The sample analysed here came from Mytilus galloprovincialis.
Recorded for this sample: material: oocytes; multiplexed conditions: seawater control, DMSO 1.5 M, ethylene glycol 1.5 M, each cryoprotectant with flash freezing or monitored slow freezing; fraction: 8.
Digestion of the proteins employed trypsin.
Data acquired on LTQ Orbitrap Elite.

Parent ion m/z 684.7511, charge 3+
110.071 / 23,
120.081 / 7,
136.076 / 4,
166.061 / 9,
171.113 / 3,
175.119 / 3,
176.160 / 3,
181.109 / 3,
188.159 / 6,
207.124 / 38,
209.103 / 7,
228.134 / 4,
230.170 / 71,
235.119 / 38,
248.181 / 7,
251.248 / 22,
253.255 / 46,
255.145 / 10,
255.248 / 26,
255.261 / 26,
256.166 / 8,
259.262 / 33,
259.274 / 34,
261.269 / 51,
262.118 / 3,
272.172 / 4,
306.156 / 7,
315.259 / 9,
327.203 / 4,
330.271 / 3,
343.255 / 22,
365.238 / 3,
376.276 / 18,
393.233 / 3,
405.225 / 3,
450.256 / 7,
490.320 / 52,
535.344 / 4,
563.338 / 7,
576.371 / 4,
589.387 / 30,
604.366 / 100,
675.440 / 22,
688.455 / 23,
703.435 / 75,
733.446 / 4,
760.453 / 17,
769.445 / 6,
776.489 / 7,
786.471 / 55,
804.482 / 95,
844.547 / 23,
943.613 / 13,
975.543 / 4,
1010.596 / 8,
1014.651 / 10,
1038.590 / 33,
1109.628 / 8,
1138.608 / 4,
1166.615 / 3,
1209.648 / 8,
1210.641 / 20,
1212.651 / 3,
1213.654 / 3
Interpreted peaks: 376.276 [y1] | 589.387 [y3] | 688.455 [y4] | 844.547 [y6] | 943.613 [y7] | 1014.651 [y8] | 343.255 [b1] | 490.320 [b2] | 604.366 [b3] | 703.435 [b4] | 804.482 [b5] | 1038.590 [b7] | 1109.628 [b8] | 786.471 [b5-18] | 315.259 [a1] | 576.371 [a3] | 675.440 [a4] | 776.489 [a5] | 1010.596 [a7] | 171.113 [AV internal] | 181.109 [HA-28 internal] | 207.124 [PH-28 internal] | 209.103 [HA internal] | 228.134 [AVG internal] | 235.119 [PH internal] | 256.166 [VGV internal] | 262.118 [FN internal] | 306.156 [PHA internal] | 327.203 [AVGV internal] | 405.225 [PHAV internal] | 110.071 [immonium H] | 120.081 [immonium F] | 230.170 [intact tag]
Candidate sequences:
1) (+229.16)-IFNVTPHAVGVVVNK(+229.16) 99%
Molecular formula: C90[13C]8H160N22[15N]2O23
Monoisotopic mass: 2051.2297 Da
Explained intensity: 68%
Backbone bonds with an ion: 11 of 14
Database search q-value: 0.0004
Protein's organism: Mytilus galloprovincialis
Precursor neutral mass: 2051.231 Da
Order taken from the database: P6-H7, G10-V11, V13-N14